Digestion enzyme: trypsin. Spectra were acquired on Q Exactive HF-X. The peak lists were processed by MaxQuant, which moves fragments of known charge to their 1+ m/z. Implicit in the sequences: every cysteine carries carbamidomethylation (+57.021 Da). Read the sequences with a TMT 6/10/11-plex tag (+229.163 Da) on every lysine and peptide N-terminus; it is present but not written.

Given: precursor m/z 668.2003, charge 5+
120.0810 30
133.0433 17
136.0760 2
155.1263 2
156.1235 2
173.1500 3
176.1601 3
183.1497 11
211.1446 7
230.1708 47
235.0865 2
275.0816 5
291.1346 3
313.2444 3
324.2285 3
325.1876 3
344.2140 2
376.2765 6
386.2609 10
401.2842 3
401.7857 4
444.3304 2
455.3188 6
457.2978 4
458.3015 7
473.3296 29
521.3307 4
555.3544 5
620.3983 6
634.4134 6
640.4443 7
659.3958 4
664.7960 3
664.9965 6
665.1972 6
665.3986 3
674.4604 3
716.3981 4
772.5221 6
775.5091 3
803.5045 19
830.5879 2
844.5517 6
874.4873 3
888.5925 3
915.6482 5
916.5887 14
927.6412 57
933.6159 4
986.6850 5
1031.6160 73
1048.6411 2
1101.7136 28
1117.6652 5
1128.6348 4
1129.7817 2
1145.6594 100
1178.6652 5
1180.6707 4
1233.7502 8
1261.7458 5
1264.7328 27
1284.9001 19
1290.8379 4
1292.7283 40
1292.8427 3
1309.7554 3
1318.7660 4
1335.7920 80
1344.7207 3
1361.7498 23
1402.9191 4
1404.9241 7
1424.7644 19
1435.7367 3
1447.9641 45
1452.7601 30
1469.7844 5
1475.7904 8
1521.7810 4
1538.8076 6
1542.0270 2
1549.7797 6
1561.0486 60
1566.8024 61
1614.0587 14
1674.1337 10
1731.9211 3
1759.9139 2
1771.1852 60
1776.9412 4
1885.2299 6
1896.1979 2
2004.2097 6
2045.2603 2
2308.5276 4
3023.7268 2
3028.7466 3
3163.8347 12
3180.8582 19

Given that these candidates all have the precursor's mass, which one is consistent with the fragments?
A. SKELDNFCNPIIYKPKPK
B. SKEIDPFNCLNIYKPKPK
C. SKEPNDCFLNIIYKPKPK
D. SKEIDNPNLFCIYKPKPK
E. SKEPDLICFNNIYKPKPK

Option A, SKELDNFCNPIIYKPKPK.

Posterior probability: 99%
Assigned peaks:
b6: 1145.66
b5: 1031.62
b9: 1566.80
y9: 1771.19
y7: 1561.05
y4: 927.64
cleaved tag: 230.17
y6: 1447.96
b7: 1292.73
imm F: 120.08
b8: 1452.76
y2: 473.33
a7: 1264.73
y5: 1284.90
a8: 1424.76
b3: 803.50
imm C(cam): 133.04
b4: 916.59
internal PI-CO: 183.15
y8: 1674.13
internal PI: 211.14
a9: 1538.81
internal PIIYK: 844.55
y7-NH3(2+): 772.52
y2-H2O: 455.32
p-NH3(5+) M+1: 665.00
b9-NH3: 1549.78
p-NH3(5+) M+2: 665.20
internal IYK: 634.41
y10: 1885.23
y1: 376.28
a6: 1117.67
internal CN: 275.08
b11: 1776.94
b6-NH3: 1128.63
internal YK: 521.33
a3: 775.51
p-NH3(5+) M+3: 665.40
a4: 888.59
b2: 674.46
p-NH3(5+): 664.80
b8-NH3: 1435.74
internal NPI: 325.19
internal PII: 324.23
y3: 830.59
b11-NH3: 1759.91
y11: 2045.26
imm Y: 136.08